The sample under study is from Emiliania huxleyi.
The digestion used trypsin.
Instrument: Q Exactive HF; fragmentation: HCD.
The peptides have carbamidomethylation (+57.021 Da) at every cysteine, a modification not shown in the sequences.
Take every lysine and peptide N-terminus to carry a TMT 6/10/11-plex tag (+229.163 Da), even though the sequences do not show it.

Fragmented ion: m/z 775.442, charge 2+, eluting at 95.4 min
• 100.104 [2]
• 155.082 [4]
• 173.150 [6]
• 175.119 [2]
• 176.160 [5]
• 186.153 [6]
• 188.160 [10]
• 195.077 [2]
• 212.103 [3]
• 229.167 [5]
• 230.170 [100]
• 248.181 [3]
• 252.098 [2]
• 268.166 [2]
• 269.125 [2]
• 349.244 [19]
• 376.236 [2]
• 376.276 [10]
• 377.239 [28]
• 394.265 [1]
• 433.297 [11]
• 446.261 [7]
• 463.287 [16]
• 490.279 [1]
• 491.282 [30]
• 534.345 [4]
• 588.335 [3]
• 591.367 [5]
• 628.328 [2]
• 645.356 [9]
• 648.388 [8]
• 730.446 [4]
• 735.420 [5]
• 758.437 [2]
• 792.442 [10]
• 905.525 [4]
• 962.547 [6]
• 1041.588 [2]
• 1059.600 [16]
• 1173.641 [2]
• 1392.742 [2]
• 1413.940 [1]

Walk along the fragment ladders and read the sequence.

Neutral mass 1548.869 Da (precursor m/z 775.442, 2+).

Starting from water plus a proton (19.018), the y series reads from the C-terminus:
y1 376.276: +357.258 = K(+229.16)
y2 433.297: +57.021 = G
y3 534.345: +101.048 = T
y4 591.367: +57.022 = G
y5 648.388: +57.021 = G
y6 735.420: +87.032 = S
y7 792.442: +57.022 = G
y8 905.525: +113.083 = L/I
y9 962.547: +57.022 = G
y10 1059.600: +97.053 = P
y11 1173.641: +114.041 = N
The last y ion falls 376.24 short of MH+, which corresponds to F with the terminal +229.16

From a start of one proton (1.007), the b ions read from the N-terminal end:
b1 377.239: +376.232 = F with the terminal +229.16
b2 491.282: +114.043 = N
b3 588.335: +97.053 = P
b4 645.356: +57.021 = G
b5 758.437: +113.081 = L/I

The matched peptide reads FNPGLGSGGTGK and has a calculated mass of 1548.867 Da. The steps do not tell L from I, so the letters chosen there are not shown by the ladders.

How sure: 99%
Marked peaks: 155.08 int. PG, 212.10 int. NP, 230.17 whole tag, 268.17 int. PGL, 269.13 int. NPG, 349.24 a1+, 376.28 y1+, 377.24 b1+, 433.30 y2+, 463.29 a2+, 491.28 b2+, 534.35 y3+, 588.34 b3+, 591.37 y4+, 628.33 b4-NH3+, 645.36 b4+, 648.39 y5+, 730.45 a5+, 735.42 y6+, 758.44 b5+, 792.44 y7+, 905.53 y8+, 962.55 y9+, 1041.59 y10-H2O+, 1059.60 y10+, 1173.64 y11+